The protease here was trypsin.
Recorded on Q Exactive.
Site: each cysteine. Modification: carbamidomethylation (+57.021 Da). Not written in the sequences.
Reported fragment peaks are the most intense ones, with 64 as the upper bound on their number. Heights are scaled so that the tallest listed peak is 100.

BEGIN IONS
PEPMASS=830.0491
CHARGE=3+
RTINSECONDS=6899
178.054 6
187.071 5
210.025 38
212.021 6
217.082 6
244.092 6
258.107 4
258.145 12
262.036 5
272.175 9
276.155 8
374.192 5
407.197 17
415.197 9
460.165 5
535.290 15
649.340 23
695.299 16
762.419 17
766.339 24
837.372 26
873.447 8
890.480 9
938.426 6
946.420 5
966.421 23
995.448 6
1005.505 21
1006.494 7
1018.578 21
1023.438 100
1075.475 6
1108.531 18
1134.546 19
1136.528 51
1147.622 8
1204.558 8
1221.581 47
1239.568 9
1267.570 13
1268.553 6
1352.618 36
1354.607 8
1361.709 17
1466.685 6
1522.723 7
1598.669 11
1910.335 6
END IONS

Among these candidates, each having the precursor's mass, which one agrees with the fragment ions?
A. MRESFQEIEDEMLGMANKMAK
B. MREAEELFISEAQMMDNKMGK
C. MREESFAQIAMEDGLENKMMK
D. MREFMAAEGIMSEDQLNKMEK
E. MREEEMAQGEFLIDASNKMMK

D
Matched b and y ions by option: 0 for A, 0 for B, 0 for C, 20 for D and 1 for E.

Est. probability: 99%
Annotation:
- int. EG, 187.071
- int. SE, 217.082
- int. DQ, 244.092
- int. AEG, 258.107
- y2-H2O, 258.145
- y2, 276.155
- y3, 407.197
- int. SEDQ, 460.165
- y4, 535.290
- y5, 649.340
- b5, 695.299
- y6, 762.419
- b6, 766.339
- b7, 837.372
- y7-NH3, 873.447
- y7, 890.480
- a8, 938.426
- b8, 966.421
- a9, 995.448
- y8, 1005.505
- b9, 1023.438
- a10, 1108.531
- y9, 1134.546
- b10, 1136.528
- y10-NH3, 1204.558
- y10, 1221.581
- a11, 1239.568
- b11, 1267.570
- y11, 1352.618
- b12, 1354.607
- y13, 1522.723
- b14, 1598.669